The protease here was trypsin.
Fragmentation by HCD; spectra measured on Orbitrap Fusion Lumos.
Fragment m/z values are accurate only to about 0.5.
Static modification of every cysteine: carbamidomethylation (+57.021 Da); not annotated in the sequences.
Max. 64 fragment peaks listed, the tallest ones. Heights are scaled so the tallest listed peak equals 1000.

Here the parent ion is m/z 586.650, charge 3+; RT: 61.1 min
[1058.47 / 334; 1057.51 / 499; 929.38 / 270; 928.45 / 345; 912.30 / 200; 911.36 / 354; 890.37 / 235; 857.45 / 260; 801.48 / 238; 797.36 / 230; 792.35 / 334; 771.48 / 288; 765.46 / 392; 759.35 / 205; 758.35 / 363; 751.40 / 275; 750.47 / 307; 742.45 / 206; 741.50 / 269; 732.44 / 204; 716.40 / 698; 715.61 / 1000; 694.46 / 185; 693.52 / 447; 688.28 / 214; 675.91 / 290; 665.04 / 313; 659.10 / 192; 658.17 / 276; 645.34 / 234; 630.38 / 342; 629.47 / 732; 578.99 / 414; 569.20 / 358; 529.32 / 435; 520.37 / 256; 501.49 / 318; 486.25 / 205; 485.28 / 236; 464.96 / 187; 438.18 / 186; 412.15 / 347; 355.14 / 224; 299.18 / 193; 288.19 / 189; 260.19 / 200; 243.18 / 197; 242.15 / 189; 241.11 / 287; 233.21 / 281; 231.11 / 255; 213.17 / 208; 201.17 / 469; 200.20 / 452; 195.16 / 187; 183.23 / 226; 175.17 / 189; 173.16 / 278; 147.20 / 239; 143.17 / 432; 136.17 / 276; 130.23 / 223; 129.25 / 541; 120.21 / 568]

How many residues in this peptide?
Length: 16 residues.

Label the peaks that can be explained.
{"y1 +K": 147.20, "y4 +LIK": 501.49, "y6 +QE": 758.35, "y7 +V": 857.45, "y8 +A": 928.45, "y8²⁺": 464.96, "y9 +E": 1057.51, "y9²⁺": 529.32, "y10²⁺ +V": 578.99, "y12²⁺ +AT": 665.04, "y13²⁺ +G": 693.52, "y14²⁺ +N": 750.47, "y9-H2O²⁺": 520.37, "b2-H2O": 241.11, "b3-H2O": 355.14, "b15-H2O²⁺": 797.36, "a2": 231.11, "y11²⁺ or b12²⁺": 629.47, "y14-H2O²⁺ or y6-NH3": 741.50, "y6 13C": 759.35, "y9 13C": 1058.47}

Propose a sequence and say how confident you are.
EENGATVEAVQELIKK
Match probability: 99%

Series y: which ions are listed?
y1, y4, y6, y7, y8, y9, y10, y12, y13 and y14.

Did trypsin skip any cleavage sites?
The peptide has 1, after K15.

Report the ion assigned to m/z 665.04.
What appears at m/z 665.04 is y12²⁺, namely the last 12 residues (ATVEAVQELIKK), charge 2+.

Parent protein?
Spectrin beta chain (A0A913X4F3), residues 1240 to 1255; number of other genes with the same peptide: 1.